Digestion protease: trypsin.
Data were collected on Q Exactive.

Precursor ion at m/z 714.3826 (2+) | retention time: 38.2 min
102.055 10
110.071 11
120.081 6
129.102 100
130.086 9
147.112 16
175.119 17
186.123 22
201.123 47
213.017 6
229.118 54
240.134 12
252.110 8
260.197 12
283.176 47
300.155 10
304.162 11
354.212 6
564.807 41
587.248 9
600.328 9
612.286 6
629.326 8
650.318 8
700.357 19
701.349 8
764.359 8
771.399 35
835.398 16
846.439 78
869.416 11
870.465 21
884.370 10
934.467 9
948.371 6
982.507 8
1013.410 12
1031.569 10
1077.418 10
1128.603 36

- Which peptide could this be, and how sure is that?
  DLAPGKPVTC[+57.0215]EIK
Posterior probability: 0.99

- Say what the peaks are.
  102.06: imm E
129.10: y1-H2O
130.09: y1-NH3
147.11: y1
186.12: internal-GK
201.12: a2
229.12: b2
260.20: y2
283.18: internal-PGK
300.16: b3
354.21: internal-APGK
564.81: y10++
587.25: internal-PVTC[+57.0215]E
600.33: y11++
650.32: y5
846.44: y7
1128.60: y10
Probably mixed in: ERM[+15.9949]EEQEEKVAAM[+15.9949]LEER/3 at m/z 713.66, with y1 175.12, y2 304.16, y6 764.36, y7 835.40, y8 934.47, b7 948.37, b8 1077.42